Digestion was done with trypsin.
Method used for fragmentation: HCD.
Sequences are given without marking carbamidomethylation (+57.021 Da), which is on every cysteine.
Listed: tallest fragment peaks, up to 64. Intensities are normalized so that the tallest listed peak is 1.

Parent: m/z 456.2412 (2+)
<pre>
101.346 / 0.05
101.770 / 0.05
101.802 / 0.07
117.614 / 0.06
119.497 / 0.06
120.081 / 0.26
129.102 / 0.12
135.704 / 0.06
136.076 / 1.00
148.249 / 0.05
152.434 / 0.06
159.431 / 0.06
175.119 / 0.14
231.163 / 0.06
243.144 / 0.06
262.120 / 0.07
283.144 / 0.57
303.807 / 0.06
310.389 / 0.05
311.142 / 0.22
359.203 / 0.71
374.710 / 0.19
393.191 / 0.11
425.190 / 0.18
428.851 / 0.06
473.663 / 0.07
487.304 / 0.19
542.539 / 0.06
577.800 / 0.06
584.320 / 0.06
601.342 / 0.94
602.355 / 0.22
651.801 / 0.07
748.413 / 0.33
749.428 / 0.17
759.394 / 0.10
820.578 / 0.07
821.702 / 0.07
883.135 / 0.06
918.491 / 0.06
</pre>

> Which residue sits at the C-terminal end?
R (arginine).

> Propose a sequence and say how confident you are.
YFNKPSR
Probability correct: 98%
Next best: none

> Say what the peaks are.
imm. Y 136.076
y5 601.342
y3 359.203
a2 283.144
y6 748.413
imm. F 120.081
b2 311.142
y4 487.304
y6 2+ 374.710
b3 425.190
y1 175.119
internal FN 262.120
internal NK 243.144
y5-NH3 584.320

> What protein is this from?
Myogenesis-regulating glycosidase (MYORG, Q6NSJ0), residues 300 to 306.

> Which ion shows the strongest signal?
The peak at m/z 136.076 is the ion imm. Y, which here means the immonium ion of tyrosine.